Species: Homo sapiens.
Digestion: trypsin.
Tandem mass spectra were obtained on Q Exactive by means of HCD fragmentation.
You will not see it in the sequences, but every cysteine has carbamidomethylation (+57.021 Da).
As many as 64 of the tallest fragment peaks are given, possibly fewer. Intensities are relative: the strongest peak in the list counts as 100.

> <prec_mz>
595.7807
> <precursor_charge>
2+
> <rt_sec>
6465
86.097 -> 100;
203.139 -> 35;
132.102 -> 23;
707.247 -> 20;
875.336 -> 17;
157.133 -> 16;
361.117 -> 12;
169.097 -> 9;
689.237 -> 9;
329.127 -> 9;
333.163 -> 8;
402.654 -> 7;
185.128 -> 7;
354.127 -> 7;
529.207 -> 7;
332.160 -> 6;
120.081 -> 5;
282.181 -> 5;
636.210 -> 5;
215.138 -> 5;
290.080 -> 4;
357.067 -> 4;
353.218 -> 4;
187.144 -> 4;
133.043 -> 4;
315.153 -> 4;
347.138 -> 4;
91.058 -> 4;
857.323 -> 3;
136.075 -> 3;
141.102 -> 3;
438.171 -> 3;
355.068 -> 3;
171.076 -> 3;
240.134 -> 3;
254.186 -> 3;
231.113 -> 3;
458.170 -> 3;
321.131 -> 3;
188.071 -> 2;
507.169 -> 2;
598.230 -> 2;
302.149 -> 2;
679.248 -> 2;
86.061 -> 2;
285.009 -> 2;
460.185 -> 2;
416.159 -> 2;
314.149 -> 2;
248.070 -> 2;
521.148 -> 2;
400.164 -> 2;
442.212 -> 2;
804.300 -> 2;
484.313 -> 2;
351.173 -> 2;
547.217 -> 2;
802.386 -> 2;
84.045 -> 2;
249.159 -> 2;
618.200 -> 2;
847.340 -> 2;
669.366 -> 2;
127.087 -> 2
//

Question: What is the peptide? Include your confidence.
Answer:
- CSVCEAPAIAI | 0.99

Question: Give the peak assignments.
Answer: 86.097 imm L/I; 203.139 y2; 132.102 y1; 707.247 b6; 875.336 b8; 361.117 internal-CEA; 169.097 internal-AP; 689.237 b6-H2O; 329.127 b3-H2O; 185.128 y2-H2O; 282.181 internal-PAI; 636.210 b5; 290.080 internal-CE; 353.218 internal-APAI; 133.043 a1; 347.138 b3; 857.323 b8-H2O; 141.102 internal-AP-CO; 240.134 internal-APA; 458.170 internal-CEAP; 507.169 b4; 460.185 internal-VCEA; 248.070 b2; 804.300 b7; 484.313 y5; 84.045 imm E-H2O; 618.200 b5-H2O; 847.340 a8

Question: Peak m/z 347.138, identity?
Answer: At m/z 347.138 the ion is b3, which denotes the first 3 residues (CSV), charge 1+.

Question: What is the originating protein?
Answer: Collagen alpha-2(IV) chain (COL4A2, P08572), residues 1590 to 1600.

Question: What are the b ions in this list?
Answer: b2, b3, b4, b5, b6, b7 and b8.